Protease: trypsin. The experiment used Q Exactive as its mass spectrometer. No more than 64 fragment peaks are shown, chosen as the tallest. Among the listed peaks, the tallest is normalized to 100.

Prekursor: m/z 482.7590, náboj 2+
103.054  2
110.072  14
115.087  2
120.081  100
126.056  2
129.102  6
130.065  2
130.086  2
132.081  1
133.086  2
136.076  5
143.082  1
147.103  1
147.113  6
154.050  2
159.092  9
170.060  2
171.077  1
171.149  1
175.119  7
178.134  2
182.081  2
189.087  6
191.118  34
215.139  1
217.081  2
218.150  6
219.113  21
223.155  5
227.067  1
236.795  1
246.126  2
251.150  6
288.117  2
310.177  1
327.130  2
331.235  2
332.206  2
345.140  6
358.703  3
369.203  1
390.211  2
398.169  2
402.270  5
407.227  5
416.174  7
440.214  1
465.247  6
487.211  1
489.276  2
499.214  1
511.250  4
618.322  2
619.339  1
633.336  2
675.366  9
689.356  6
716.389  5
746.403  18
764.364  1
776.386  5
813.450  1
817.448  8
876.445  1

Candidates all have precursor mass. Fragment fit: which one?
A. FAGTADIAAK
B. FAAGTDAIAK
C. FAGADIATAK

The answer is FAAGTDAIAK, option B. Matched b and y ions: 6 for A, 8 for B and 5 for C.

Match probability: 99%
Peak assignments: internal AA-CO at 115.09, Imm-F at 120.08, y(1)-H2O at 129.10, y(1)-NH3 at 130.09, internal AA at 143.08, y(1) at 147.11, internal TD-CO at 189.09, a(2) at 191.12, internal TD at 217.08, y(2) at 218.15, b(2) at 219.11, internal TDA at 288.12, y(3) at 331.24, internal AGTD at 345.14, y(4) at 402.27, y(7) at 675.37, y(8) at 746.40, y(9) at 817.45
Probable second peptide in the scan: HLVDPAPPHLHGR (3+, m/z 482.60): y(1) at 175.12, b(2) at 251.15, b(4) at 465.25, y(5) at 619.34, b(6) at 633.34, y(7) at 813.45